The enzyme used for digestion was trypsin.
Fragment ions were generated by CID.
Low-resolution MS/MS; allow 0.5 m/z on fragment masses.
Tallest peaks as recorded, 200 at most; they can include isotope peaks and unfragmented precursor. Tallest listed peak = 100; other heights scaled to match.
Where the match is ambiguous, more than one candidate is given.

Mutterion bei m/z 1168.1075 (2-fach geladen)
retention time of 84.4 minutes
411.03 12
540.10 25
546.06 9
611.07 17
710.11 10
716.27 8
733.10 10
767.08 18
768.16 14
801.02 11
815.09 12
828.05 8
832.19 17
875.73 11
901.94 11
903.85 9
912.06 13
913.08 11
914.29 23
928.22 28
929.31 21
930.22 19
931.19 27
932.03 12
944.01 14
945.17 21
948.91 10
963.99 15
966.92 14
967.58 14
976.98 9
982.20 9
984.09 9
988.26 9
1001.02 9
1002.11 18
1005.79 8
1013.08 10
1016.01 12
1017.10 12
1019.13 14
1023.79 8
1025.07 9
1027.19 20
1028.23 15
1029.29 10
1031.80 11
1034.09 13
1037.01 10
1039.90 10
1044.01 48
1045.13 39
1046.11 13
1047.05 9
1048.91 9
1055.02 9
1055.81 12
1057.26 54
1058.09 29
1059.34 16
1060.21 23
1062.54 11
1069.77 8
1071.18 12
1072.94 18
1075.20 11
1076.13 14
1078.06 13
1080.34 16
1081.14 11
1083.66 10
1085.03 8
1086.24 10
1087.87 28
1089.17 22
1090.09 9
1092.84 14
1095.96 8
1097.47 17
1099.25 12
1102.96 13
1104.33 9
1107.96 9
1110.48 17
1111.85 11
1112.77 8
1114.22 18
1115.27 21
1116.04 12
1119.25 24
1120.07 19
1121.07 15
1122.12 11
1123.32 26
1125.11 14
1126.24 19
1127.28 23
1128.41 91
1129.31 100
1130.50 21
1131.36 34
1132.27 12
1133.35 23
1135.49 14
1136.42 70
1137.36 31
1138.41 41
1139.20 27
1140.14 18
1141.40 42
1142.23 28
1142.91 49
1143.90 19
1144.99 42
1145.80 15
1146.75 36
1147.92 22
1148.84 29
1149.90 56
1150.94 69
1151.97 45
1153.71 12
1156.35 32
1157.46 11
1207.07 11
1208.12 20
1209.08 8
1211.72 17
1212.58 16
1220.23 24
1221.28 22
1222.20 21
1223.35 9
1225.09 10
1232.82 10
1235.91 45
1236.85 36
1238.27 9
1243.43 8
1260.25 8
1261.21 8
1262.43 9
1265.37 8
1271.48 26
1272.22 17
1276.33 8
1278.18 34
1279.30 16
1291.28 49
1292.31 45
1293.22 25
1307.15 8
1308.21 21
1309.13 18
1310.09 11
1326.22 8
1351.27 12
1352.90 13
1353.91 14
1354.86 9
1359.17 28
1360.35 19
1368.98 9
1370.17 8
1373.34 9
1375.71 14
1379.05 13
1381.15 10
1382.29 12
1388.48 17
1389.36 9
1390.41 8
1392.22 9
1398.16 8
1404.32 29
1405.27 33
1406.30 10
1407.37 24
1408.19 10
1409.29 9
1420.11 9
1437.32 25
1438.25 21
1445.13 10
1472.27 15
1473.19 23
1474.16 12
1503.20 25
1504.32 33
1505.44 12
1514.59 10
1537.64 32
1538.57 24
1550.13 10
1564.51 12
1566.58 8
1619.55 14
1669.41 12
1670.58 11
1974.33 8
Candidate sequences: unknown